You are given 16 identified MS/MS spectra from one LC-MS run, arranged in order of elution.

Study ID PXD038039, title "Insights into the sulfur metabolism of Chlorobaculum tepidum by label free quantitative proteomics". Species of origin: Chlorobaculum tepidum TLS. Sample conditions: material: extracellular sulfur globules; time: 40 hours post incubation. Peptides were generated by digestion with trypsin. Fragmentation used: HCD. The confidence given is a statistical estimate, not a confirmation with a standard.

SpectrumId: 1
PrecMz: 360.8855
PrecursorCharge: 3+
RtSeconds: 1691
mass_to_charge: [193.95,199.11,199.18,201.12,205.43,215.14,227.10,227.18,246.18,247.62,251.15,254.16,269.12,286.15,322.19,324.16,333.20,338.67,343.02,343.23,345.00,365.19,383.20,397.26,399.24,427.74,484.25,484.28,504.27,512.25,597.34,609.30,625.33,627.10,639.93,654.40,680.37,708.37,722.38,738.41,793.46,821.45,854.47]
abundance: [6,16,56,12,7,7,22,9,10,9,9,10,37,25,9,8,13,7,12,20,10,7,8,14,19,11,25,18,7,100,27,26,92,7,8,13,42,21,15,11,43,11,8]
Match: LIERPEPVK (prob. 0.95)
Chemical formula: C49H85N13O14
Theoretical neutral mass: 1079.6339 Da
Source protein: DNA polymerase III subunit gamma/tau (dnaZX, Q8KCT6)
Organism: Chlorobaculum tepidum
What each peak is: 246.18 [y(2)]; 343.23 [y(3)]; 854.47 [y(7)]; 427.74 [y(7)^2]; 484.28 [y(8)^2]; 227.18 [b(2)]; 738.41 [b(6)]; 199.18 [a(2)]

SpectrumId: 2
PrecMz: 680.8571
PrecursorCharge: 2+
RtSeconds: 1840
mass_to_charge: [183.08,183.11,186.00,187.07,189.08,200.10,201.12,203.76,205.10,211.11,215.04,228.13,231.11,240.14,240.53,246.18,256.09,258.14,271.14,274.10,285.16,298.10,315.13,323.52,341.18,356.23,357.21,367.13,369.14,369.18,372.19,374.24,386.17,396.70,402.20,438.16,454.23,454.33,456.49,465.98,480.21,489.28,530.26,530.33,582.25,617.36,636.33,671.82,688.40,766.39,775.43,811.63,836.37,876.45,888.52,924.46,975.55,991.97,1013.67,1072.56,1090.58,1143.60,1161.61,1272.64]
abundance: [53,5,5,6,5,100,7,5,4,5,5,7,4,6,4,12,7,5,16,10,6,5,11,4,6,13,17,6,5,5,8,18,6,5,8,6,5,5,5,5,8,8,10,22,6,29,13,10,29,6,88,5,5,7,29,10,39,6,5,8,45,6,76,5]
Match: AQADSLSASGVQVK (prob. 0.99)
Chemical formula: C56H97N17O22
Theoretical neutral mass: 1359.6994 Da
Source protein: ATP-dependent zinc metalloprotease FtsH (ftsH-2, Q8KFM5)
Organism: Chlorobaculum tepidum
What each peak is: 246.18 [y(2)]; 374.24 [y(3)]; 530.33 [y(5)]; 617.36 [y(6)]; 688.40 [y(7)]; 775.43 [y(8)]; 888.52 [y(9)]; 975.55 [y(10)]; 1090.58 [y(11)]; 1161.61 [y(12)]; 200.10 [b(2)]; 271.14 [b(3)]; 386.17 [b(4)]; 356.23 [y(3)-H2O]; 357.21 [y(3)-NH3]; 1072.56 [y(11)-H2O]; 1143.60 [y(12)-H2O]; 1272.64 [y(13)-NH3]; 636.33 [y(13)-H2O^2]; 183.08 [b(2)-NH3]; 369.14 [b(4)-NH3]; 183.11 [internal SL-H2O]; 187.07 [internal AD]; 201.12 [internal SL]; 228.13 [internal VQ]; 256.09 [internal ADS-H2O]; 274.10 [internal ADS]; 285.16 [internal GVQ]; 315.13 [internal QAD]; 372.19 [internal SGVQ]

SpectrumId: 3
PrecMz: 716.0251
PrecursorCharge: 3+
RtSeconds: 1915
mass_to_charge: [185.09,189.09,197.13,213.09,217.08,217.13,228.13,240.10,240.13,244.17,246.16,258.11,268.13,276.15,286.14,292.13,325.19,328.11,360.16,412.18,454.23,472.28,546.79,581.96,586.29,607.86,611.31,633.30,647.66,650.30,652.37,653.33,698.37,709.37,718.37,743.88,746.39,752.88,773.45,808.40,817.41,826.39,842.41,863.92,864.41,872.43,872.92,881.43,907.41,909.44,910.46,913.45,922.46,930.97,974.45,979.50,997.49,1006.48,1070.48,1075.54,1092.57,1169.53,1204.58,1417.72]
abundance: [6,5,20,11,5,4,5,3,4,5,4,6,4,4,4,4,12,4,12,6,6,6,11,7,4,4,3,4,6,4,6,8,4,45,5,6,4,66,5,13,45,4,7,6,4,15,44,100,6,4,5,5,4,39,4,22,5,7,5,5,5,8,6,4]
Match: TSPVQESPVESTEETRLTR (prob. 0.99)
Chemical formula: C88H148N26O36
Theoretical neutral mass: 2145.0550 Da
Source protein: DnaK suppressor protein, putative (CT0312, Q8KFL4)
Organism: Chlorobaculum tepidum
What each peak is: 1092.57 [y(9)]; 546.79 [y(9)^2]; 611.31 [y(10)^2]; 709.37 [y(12)^2]; 752.88 [y(13)^2]; 817.41 [y(14)^2]; 881.43 [y(15)^2]; 930.97 [y(16)^2]; 979.50 [y(17)^2]; 653.33 [y(17)^3]; 189.09 [b(2)]; 286.14 [b(3)]; 826.39 [b(8)]; 1075.54 [y(9)-NH3]; 1204.58 [y(10)-NH3]; 743.88 [y(13)-H2O^2]; 808.40 [y(14)-H2O^2]; 872.43 [y(15)-H2O^2]; 872.92 [y(15)-NH3^2]; 922.46 [y(16)-NH3^2]; 268.13 [b(3)-H2O]; 185.09 [internal SP]; 197.13 [internal PV]; 217.08 [internal ES]; 228.13 [internal VQ]; 240.10 [internal QE-H2O]; 258.11 [internal QE]; 325.19 [internal PVQ]; 454.23 [internal PVQE]

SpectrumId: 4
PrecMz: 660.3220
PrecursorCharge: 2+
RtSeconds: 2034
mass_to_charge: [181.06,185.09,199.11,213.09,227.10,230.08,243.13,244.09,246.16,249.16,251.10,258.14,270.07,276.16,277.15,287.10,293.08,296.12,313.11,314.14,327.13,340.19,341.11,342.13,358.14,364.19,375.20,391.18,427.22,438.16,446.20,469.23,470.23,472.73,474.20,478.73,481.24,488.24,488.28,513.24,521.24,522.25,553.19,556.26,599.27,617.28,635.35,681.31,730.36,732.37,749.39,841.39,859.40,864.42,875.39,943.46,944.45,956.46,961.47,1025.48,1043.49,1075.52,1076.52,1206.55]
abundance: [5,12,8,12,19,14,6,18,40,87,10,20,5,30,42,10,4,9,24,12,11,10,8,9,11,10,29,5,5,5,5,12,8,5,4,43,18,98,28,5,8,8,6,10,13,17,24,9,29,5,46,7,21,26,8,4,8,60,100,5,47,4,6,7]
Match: LYSPELEPDEK (prob. 0.99)
Chemical formula: C59H90N12O22
Theoretical neutral mass: 1318.6293 Da
Source protein: Lipoprotein, putative (CT0872, Q8KE20)
Organism: Chlorobaculum tepidum
What each peak is: 276.16 [y(2)]; 391.18 [y(3)]; 488.24 [y(4)]; 617.28 [y(5)]; 730.36 [y(6)]; 859.40 [y(7)]; 956.46 [y(8)]; 478.73 [y(8)^2]; 1043.49 [y(9)]; 522.25 [y(9)^2]; 1206.55 [y(10)]; 277.15 [b(2)]; 364.19 [b(3)]; 258.14 [y(2)-H2O]; 470.23 [y(4)-H2O]; 599.27 [y(5)-H2O]; 841.39 [y(7)-H2O]; 1025.48 [y(9)-H2O]; 513.24 [y(9)-H2O^2]; 249.16 [a(2)]; 185.09 [internal SP]; 199.11 [internal PE-CO]; 213.09 [internal PD]; 227.10 [internal PE]; 243.13 [internal EL]; 251.10 [internal YS]; 296.12 [internal SPE-H2O]; 314.14 [internal SPE]; 340.19 [internal PEL]; 342.13 [internal EPD]; 427.22 [internal SPEL]; 469.23 [internal PELE]; 681.31 [internal PELEPD]
Looks chimeric with: AGDNPDNFIEAR/2 at m/z 659.80, with 244.09 [b(3)]; 246.16 [y(2)]; 358.14 [b(4)]; 375.20 [y(3)]; 488.28 [y(4)]; 635.35 [y(5)]; 749.39 [y(6)]; 864.42 [y(7)]; 961.47 [y(8)]; 1075.52 [y(9)]

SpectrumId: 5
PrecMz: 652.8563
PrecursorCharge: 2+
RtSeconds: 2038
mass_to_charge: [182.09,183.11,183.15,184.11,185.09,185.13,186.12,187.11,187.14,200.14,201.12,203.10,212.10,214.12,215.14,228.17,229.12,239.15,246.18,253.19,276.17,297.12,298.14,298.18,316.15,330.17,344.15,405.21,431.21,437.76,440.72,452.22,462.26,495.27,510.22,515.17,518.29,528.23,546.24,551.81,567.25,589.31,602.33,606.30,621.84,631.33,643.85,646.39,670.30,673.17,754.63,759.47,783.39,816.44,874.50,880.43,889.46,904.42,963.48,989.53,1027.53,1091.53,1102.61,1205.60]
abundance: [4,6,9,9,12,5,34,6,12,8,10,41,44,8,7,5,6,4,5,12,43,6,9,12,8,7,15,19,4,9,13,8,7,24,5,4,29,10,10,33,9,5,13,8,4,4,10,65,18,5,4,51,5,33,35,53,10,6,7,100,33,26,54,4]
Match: TTIDDIKIETR (prob. 0.99)
Chemical formula: C55H97N15O21
Theoretical neutral mass: 1303.6983 Da
Source protein: N-acetylmuramoyl-L-alanine amidase (amiB, Q8KGB4)
Organism: Chlorobaculum tepidum
What each peak is: 276.17 [y(2)]; 405.21 [y(3)]; 518.29 [y(4)]; 646.39 [y(5)]; 759.47 [y(6)]; 874.50 [y(7)]; 437.76 [y(7)^2]; 989.53 [y(8)]; 495.27 [y(8)^2]; 1102.61 [y(9)]; 551.81 [y(9)^2]; 602.33 [y(10)^2]; 203.10 [b(2)]; 431.21 [b(4)]; 546.24 [b(5)]; 185.09 [b(2)-H2O]; 298.18 [b(3)-H2O]; 528.23 [b(5)-H2O]; 643.85 [parent-H2O^2]; 187.14 [internal TI-CO]; 201.12 [internal ID-CO]; 215.14 [internal TI]; 229.12 [internal ID]; 330.17 [internal TID]; 344.15 [internal IDD]
Looks chimeric with: NVPNPIYM(ox)QGR/2 at m/z 652.82, with 214.12 [b(2)]; 670.30 [y(5)]; 783.39 [y(6)]; 880.43 [y(7)]; 1091.53 [y(9)]

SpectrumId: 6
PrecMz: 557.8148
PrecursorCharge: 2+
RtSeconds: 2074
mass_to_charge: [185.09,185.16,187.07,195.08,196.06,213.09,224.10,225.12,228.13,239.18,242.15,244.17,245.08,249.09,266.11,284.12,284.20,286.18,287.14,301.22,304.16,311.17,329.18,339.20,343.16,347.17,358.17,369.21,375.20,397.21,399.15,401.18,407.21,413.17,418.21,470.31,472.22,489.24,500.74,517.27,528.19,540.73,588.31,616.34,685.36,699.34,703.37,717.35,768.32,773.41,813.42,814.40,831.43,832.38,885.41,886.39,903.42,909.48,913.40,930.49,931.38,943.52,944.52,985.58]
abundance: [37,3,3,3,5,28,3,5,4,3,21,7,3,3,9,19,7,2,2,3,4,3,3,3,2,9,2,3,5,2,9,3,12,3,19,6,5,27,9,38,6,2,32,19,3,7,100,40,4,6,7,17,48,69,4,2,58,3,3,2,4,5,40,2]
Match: AVLQSVVAGDR (prob. 0.99)
Chemical formula: C47H83N15O16
Theoretical neutral mass: 1113.6142 Da
Source protein: Uncharacterized protein (CT0912, Q8KDY2)
Organism: Chlorobaculum tepidum
What each peak is: 347.17 [y(3)]; 418.21 [y(4)]; 517.27 [y(5)]; 616.34 [y(6)]; 703.37 [y(7)]; 831.43 [y(8)]; 944.52 [y(9)]; 284.20 [b(3)]; 401.18 [y(4)-NH3]; 685.36 [y(7)-H2O]; 813.42 [y(8)-H2O]; 814.40 [y(8)-NH3]; 407.21 [y(8)-H2O^2]; 228.13 [internal VAG]; 286.18 [internal SVV]; 311.17 [internal LQS-H2O]; 329.18 [internal LQS]; 343.16 [internal VAGD]

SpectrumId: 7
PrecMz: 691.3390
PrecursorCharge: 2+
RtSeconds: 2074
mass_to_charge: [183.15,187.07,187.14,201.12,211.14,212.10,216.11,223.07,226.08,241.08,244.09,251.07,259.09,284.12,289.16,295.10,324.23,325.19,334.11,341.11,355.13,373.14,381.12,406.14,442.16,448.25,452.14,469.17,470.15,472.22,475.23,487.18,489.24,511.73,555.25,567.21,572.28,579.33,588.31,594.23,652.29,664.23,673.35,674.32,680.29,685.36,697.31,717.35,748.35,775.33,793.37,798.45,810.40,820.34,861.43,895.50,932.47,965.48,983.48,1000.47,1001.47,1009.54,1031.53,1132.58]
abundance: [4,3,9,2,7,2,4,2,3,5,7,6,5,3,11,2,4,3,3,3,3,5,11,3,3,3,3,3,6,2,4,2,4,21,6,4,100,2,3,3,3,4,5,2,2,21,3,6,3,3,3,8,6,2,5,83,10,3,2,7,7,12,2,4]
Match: GGEENPLLPGEGGR (prob. 0.99)
Chemical formula: C57H92N18O22
Theoretical neutral mass: 1380.6634 Da
Source protein: site-specific DNA-methyltransferase (adenine-specific) (CT1729, Q8KBQ5)
Organism: Chlorobaculum tepidum
What each peak is: 289.16 [y(3)]; 475.23 [y(5)]; 572.28 [y(6)]; 685.36 [y(7)]; 798.45 [y(8)]; 895.50 [y(9)]; 448.25 [y(9)^2]; 1009.54 [y(10)]; 244.09 [b(3)]; 373.14 [b(4)]; 487.18 [b(5)]; 697.31 [b(7)]; 810.40 [b(8)]; 555.25 [y(6)-NH3]; 226.08 [b(3)-H2O]; 355.13 [b(4)-H2O]; 469.17 [b(5)-H2O]; 470.15 [b(5)-NH3]; 567.21 [b(6)-NH3]; 680.29 [b(7)-NH3]; 793.37 [b(8)-NH3]; 183.15 [internal PL-CO]; 187.07 [internal GE]; 211.14 [internal PL]; 212.10 [internal NP]; 241.08 [internal EE-H2O]; 259.09 [internal EE]; 284.12 [internal PGE]; 324.23 [internal PLL]; 325.19 [internal NPL]

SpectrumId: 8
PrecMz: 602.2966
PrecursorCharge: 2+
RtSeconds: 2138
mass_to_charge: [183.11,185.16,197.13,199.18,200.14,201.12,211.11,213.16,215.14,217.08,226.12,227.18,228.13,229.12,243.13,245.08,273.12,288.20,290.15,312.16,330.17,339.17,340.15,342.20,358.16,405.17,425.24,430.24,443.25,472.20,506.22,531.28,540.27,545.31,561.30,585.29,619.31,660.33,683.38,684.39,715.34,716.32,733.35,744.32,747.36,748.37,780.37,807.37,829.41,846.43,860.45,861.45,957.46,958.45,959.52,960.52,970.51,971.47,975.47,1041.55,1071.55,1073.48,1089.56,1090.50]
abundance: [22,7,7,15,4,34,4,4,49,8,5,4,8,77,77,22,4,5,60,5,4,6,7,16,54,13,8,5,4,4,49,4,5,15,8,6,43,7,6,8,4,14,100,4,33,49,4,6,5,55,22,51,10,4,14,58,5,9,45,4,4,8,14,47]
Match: LDELNLTDDR (prob. 0.99)
Chemical formula: C49H82N14O21
Theoretical neutral mass: 1202.5779 Da
Source protein: Regulatory protein RecX (recX, Q8KBK8)
Organism: Chlorobaculum tepidum
What each peak is: 290.15 [y(2)]; 405.17 [y(3)]; 506.22 [y(4)]; 619.31 [y(5)]; 733.35 [y(6)]; 846.43 [y(7)]; 975.47 [y(8)]; 1090.50 [y(9)]; 229.12 [b(2)]; 358.16 [b(3)]; 585.29 [b(5)]; 273.12 [y(2)-NH3]; 715.34 [y(6)-H2O]; 716.32 [y(6)-NH3]; 829.41 [y(7)-NH3]; 957.46 [y(8)-H2O]; 958.45 [y(8)-NH3]; 1073.48 [y(9)-NH3]; 211.11 [b(2)-H2O]; 340.15 [b(3)-H2O]; 201.12 [a(2)]; 330.17 [a(3)]; 197.13 [internal LT-H2O]; 200.14 [internal LN-CO]; 215.14 [internal LT]; 217.08 [internal TD]; 228.13 [internal LN]; 245.08 [internal DE]; 472.20 [internal DELN]
Looks chimeric with: IEVLSDEQIR/2 at m/z 601.32, with 243.13 [b(2)]; 288.20 [y(2)]; 342.20 [b(3)]; 545.31 [y(4)]; 660.33 [y(5)]; 747.36 [y(6)]; 860.45 [y(7)]; 959.52 [y(8)]

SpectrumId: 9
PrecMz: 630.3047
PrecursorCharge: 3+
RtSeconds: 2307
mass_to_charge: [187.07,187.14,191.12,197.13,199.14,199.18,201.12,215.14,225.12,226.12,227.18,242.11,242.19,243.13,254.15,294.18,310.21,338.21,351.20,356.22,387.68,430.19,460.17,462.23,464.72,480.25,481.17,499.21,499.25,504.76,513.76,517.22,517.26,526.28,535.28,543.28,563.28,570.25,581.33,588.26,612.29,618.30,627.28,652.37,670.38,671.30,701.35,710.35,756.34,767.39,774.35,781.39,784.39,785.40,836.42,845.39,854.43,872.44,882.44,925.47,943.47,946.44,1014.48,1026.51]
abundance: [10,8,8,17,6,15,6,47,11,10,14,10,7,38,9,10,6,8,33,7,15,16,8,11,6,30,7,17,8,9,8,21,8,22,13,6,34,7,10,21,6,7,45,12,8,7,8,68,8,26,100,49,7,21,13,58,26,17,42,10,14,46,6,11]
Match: ELIKDADSATAFM(ox)EGFK (prob. 0.99)
Chemical formula: C83H129N19O29S
Theoretical neutral mass: 1887.8924 Da
Source protein: GTP pyrophosphokinase (relA, Q8KC80)
Organism: Chlorobaculum tepidum
What each peak is: 294.18 [y(2)]; 351.20 [y(3)]; 480.25 [y(4)]; 627.28 [y(5)]; 774.35 [y(6)]; 387.68 [y(6)^2]; 845.39 [y(7)]; 946.44 [y(8)]; 243.13 [b(2)]; 356.22 [b(3)]; 670.38 [b(6)]; 785.40 [b(7)]; 872.44 [b(8)]; 943.47 [b(9)]; 462.23 [y(4)-H2O]; 563.28 [y(5)-CH4SO]; 710.35 [y(6)-CH4SO]; 756.34 [y(6)-H2O]; 781.39 [y(7)-CH4SO]; 882.44 [y(8)-CH4SO]; 464.72 [y(8)-H2O^2]; 225.12 [b(2)-H2O]; 338.21 [b(3)-H2O]; 581.33 [b(5)-H2O]; 652.37 [b(6)-H2O]; 767.39 [b(7)-H2O]; 854.43 [b(8)-H2O]; 925.47 [b(9)-H2O]; 1026.51 [b(10)-H2O]; 513.76 [b(10)-H2O^2]; 215.14 [a(2)]; 187.07 [internal DA]; 199.18 [internal LI-CO]; 227.18 [internal LI]; 242.19 [internal IK]; 430.19 [internal KDAD]; 481.17 [internal FM(ox)EG]

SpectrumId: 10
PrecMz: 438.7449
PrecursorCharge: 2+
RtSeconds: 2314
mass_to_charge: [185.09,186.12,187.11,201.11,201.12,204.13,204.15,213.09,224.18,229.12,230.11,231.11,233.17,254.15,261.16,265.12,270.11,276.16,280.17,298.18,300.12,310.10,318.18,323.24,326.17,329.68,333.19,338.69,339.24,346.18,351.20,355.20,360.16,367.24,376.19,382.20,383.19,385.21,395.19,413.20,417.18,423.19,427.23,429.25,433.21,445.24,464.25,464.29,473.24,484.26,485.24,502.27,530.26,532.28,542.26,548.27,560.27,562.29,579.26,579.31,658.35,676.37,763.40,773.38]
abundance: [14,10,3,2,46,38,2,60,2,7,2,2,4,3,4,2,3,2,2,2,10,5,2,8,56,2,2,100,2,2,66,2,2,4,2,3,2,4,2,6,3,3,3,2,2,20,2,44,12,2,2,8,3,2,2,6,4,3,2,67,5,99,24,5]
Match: LSPDLFGK (prob. 0.99)
Chemical formula: C41H65N9O12
Theoretical neutral mass: 875.4753 Da
Source protein: Magnesium-transporting ATPase, P-type 1 (mgt, Q8KEQ5)
Organism: Chlorobaculum tepidum
What each peak is: 204.13 [y(2)]; 351.20 [y(3)]; 464.29 [y(4)]; 579.31 [y(5)]; 676.37 [y(6)]; 338.69 [y(6)^2]; 763.40 [y(7)]; 382.20 [y(7)^2]; 201.12 [b(2)]; 298.18 [b(3)]; 413.20 [b(4)]; 186.12 [y(2)-H2O]; 187.11 [y(2)-NH3]; 333.19 [y(3)-H2O]; 562.29 [y(5)-NH3]; 658.35 [y(6)-H2O]; 329.68 [y(6)-H2O^2]; 280.17 [b(3)-H2O]; 395.19 [b(4)-H2O]; 385.21 [a(4)]; 185.09 [internal SP]; 213.09 [internal PD]; 229.12 [internal DL]; 233.17 [internal LF-CO]; 261.16 [internal LF]; 300.12 [internal SPD]; 318.18 [internal LFG]; 326.17 [internal PDL]; 376.19 [internal DLF]; 433.21 [internal DLFG]; 473.24 [internal PDLF]; 530.26 [internal PDLFG]

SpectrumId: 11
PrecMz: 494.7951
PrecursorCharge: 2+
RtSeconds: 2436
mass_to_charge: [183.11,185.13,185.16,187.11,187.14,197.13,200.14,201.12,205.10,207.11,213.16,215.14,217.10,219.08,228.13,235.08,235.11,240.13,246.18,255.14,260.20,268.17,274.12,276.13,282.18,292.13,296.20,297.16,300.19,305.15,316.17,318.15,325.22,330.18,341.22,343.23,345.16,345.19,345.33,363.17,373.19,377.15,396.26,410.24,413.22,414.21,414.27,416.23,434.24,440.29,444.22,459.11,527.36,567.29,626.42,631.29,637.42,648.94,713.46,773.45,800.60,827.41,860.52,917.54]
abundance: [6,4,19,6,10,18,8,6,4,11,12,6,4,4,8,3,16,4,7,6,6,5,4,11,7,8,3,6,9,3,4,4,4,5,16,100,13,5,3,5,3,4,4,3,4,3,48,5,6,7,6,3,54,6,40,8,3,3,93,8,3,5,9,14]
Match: AGFSVLAPVK (prob. 0.99)
Chemical formula: C47H77N11O12
Theoretical neutral mass: 987.5753 Da
Source protein: Hydrogenase/sulfur reductase, beta subunit (hydB-2, Q8KD08)
Organism: Chlorobaculum tepidum
What each peak is: 246.18 [y(2)]; 343.23 [y(3)]; 414.27 [y(4)]; 527.36 [y(5)]; 626.42 [y(6)]; 713.46 [y(7)]; 860.52 [y(8)]; 917.54 [y(9)]; 276.13 [b(3)]; 363.17 [b(4)]; 325.22 [y(3)-H2O]; 396.26 [y(4)-H2O]; 345.16 [b(4)-H2O]; 444.22 [b(5)-H2O]; 185.13 [internal LA]; 185.16 [internal VL-CO]; 187.11 [internal SV]; 197.13 [internal PV]; 205.10 [internal GF]; 207.11 [internal FS-CO]; 213.16 [internal VL]; 217.10 [internal FS-H2O]; 235.11 [internal FS]; 268.17 [internal APV]; 274.12 [internal GFS-H2O]; 282.18 [internal LAP]; 292.13 [internal GFS]; 300.19 [internal SVL]

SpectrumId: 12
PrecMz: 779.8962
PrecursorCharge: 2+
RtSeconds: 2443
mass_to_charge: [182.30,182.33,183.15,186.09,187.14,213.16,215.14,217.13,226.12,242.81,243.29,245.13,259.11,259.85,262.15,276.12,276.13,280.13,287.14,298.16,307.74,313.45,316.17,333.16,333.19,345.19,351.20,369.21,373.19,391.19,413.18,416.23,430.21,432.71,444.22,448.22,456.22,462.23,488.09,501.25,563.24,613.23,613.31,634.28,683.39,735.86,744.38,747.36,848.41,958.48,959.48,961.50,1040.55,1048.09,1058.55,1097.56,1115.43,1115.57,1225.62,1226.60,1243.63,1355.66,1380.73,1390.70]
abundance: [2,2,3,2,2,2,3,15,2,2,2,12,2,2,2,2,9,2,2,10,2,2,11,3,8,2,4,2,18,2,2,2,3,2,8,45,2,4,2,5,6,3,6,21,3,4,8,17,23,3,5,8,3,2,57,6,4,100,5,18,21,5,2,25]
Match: APFQGPLTIADGSER (prob. 0.99)
Chemical formula: C68H107N19O23
Theoretical neutral mass: 1557.7787 Da
Source protein: Transcriptional regulator MntR (CT1737, Q8KBP8)
Organism: Chlorobaculum tepidum
What each peak is: 391.19 [y(3)]; 448.22 [y(4)]; 563.24 [y(5)]; 634.28 [y(6)]; 747.36 [y(7)]; 848.41 [y(8)]; 961.50 [y(9)]; 1058.55 [y(10)]; 1115.57 [y(11)]; 1243.63 [y(12)]; 1390.70 [y(13)]; 744.38 [y(14)^2]; 316.17 [b(3)]; 444.22 [b(4)]; 501.25 [b(5)]; 373.19 [y(3)-H2O]; 430.21 [y(4)-H2O]; 1040.55 [y(10)-H2O]; 1097.56 [y(11)-H2O]; 1225.62 [y(12)-H2O]; 1226.60 [y(12)-NH3]; 613.31 [y(12)-H2O^2]; 735.86 [y(14)-NH3^2]; 298.16 [b(3)-H2O]; 416.23 [a(4)]; 186.09 [internal QG]; 187.14 [internal LT-CO]; 215.14 [internal LT]; 217.13 [internal PF-CO]; 245.13 [internal PF]; 276.13 [internal FQ]; 333.16 [internal FQG]; 369.21 [internal GPLT]

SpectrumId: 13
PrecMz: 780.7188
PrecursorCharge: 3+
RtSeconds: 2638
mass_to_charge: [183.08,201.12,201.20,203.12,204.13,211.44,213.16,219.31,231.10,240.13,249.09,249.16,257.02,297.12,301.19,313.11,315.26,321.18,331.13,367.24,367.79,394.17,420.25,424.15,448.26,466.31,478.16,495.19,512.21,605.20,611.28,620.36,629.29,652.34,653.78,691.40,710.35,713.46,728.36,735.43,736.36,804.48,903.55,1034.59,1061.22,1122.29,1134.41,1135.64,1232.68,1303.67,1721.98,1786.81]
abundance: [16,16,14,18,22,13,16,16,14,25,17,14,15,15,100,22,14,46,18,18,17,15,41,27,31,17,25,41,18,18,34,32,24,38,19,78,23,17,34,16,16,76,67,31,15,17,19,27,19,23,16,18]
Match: QADGSAVVTM(ox)NDTMVLATVVSSK (prob. 0.90)
Chemical formula: C96H166N26O37S2
Theoretical neutral mass: 2339.1349 Da
Source protein: Polyribonucleotide nucleotidyltransferase (pnp, Q8KBY3)
Organism: Chlorobaculum tepidum
What each peak is: 321.18 [y(3)]; 420.25 [y(4)]; 620.36 [y(6)]; 691.40 [y(7)]; 804.48 [y(8)]; 903.55 [y(9)]; 1034.59 [y(10)]; 1135.64 [y(11)]; 629.29 [b(7)]; 728.36 [b(8)]; 183.08 [b(2)-NH3]; 297.12 [b(3)-H2O]; 512.21 [b(6)-H2O]; 611.28 [b(7)-H2O]; 710.35 [b(8)-H2O]; 201.12 [internal VT]; 213.16 [internal VL]; 249.09 [internal TM(ox)]; 313.11 [internal NDT-H2O]; 331.13 [internal NDT]; 478.16 [internal TM(ox)ND]

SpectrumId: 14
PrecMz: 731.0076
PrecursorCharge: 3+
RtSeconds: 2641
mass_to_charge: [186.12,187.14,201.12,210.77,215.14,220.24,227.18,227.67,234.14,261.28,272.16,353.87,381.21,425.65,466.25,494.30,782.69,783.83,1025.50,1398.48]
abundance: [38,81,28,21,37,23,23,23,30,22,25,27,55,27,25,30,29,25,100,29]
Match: GKNATDM(ox)AM(ox)TIDGMDLLFSK (prob. 0.90)
Chemical formula: C91H151N23O33S3
Theoretical neutral mass: 2190.0007 Da
Source protein: HTH OST-type domain-containing protein (CT0467, Q8KF64)
Organism: Chlorobaculum tepidum
What each peak is: 234.14 [y(2)]; 381.21 [y(3)]; 494.30 [y(4)]; 1025.50 [y(9)]; 186.12 [b(2)]

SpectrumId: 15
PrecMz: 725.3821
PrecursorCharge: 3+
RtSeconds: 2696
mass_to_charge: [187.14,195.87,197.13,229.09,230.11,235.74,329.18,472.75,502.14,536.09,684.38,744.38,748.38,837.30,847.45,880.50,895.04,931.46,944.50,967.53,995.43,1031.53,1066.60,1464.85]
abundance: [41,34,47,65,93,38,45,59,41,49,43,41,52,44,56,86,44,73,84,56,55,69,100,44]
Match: TQVLVDAM(ox)GIVSPVAM(ox)QLNR (prob. 0.90)
Chemical formula: C92H160N26O30S2
Theoretical neutral mass: 2173.1235 Da
Source protein: Lycopene cyclase (CT0456, Q8KF75)
Organism: Chlorobaculum tepidum
What each peak is: 748.38 [y(6)]; 847.45 [y(7)]; 944.50 [y(8)]; 472.75 [y(8)^2]; 1031.53 [y(9)]; 230.11 [b(2)]; 329.18 [b(3)]; 931.46 [b(9)]; 684.38 [y(6)-CH4SO]; 880.50 [y(8)-CH4SO]; 967.53 [y(9)-CH4SO]; 1066.60 [y(10)-CH4SO]

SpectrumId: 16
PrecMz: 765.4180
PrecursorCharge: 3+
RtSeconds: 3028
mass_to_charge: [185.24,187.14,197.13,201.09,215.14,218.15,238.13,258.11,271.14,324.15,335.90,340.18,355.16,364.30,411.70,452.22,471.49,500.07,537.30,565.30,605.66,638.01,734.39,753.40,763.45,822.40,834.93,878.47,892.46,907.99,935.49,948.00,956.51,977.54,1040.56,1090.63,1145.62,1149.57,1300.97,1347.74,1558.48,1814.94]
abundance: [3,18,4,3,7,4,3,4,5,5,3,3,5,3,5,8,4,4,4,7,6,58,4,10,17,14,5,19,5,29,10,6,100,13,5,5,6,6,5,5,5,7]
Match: ITPAPPEQIQELVDSLRYPK (prob. 0.90)
Chemical formula: C104H168N26O32
Theoretical neutral mass: 2293.2318 Da
Source protein: Sodium:solute symporter family protein (CT1806, Q8KBI1)
Organism: Chlorobaculum tepidum
What each peak is: 763.45 [y(6)]; 878.47 [y(7)]; 977.54 [y(8)]; 1090.63 [y(9)]; 1347.74 [y(11)]; 1814.94 [y(15)]; 907.99 [y(15)^2]; 956.51 [y(16)^2]; 1040.56 [y(18)^2]; 215.14 [b(2)]; 537.30 [y(9)-NH3^2]; 948.00 [y(16)-NH3^2]; 197.13 [b(2)-H2O]; 187.14 [a(2)]; 258.11 [internal EQ]; 324.15 [internal PPE]; 355.16 [internal PEQ]; 452.22 [internal PPEQ]; 565.30 [internal PPEQI]